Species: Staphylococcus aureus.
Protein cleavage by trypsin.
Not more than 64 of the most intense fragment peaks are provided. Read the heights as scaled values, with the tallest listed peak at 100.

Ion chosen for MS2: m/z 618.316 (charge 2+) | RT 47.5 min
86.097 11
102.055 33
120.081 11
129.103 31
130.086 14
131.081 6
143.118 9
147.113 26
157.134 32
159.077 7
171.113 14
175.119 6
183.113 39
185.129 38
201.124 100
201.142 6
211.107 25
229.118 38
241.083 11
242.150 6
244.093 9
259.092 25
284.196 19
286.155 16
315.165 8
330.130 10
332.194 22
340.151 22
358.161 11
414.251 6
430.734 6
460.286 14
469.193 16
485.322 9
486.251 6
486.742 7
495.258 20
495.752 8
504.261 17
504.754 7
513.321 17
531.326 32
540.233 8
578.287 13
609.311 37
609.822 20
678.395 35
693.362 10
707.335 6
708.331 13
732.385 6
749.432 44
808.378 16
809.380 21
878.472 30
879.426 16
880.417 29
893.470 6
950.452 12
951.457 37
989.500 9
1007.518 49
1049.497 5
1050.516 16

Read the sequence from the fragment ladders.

The precursor at m/z 618.316 with charge 2+ has a neutral mass of 1234.617 Da.

Here is the y series, read from the C-terminus and starting from water plus a proton (19.018):
y1 147.113: +128.095 = K
y3 332.194: +185.081 = a gap that fits A + N, or G + Q (order open)
y4 460.286: +128.092 = K
y5 531.326: +71.040 = A
y6 678.395: +147.069 = F
y7 749.432: +71.037 = A
y8 878.472: +129.040 = E
y9 1007.518: +129.046 = E
Taking the last y ion from MH+ leaves 228.11 = a gap that fits D + L/I, or E + V, or M + P (order open)

Start at 1.007 (a proton) and follow the b series from the N-terminus:
b2 229.118: +228.111 = a gap that fits D + L/I, or E + V, or M + P (order open)
b3 358.161: +129.043 = E

Partial sequence: [228.111 Da]EEAFAK[185.081 Da]K.

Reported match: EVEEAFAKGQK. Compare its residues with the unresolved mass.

228.111 = EV (calculated 228.111)
185.081 = GQ (calculated 185.080)
Calculated mass 1234.619 Da; observed 1234.617 Da.

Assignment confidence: 0.99
Matched peaks:
ion	m/z
a(1)	102.055
F immonium	120.081
y(1)-H2O	129.103
y(1)-NH3	130.086
y(1)	147.113
a(2)	201.124
b(2)-H2O	211.107
b(2)	229.118
internal EE-H2O	241.083
internal EE	259.092
y(3)-NH3	315.165
internal EEA	330.130
y(3)	332.194
b(3)-H2O	340.151
b(3)	358.161
y(8)-H2O²⁺	430.734
y(4)	460.286
b(4)-H2O	469.193
y(9)-H2O²⁺	495.258
y(9)-NH3²⁺	495.752
y(9)²⁺	504.261
y(5)	531.326
b(5)-H2O	540.233
precursor-H2O²⁺	609.311
y(6)	678.395
y(7)	749.432
y(8)	878.472
y(9)-H2O	989.500
y(9)	1007.518
Looks chimeric with: AIVAATESGSTAR (2+, m/z 617.33): y(1) 175.119, b(2) 185.129, b(3) 284.196, y(6) 578.287, y(7) 707.335, y(8) 808.378, y(10) 950.452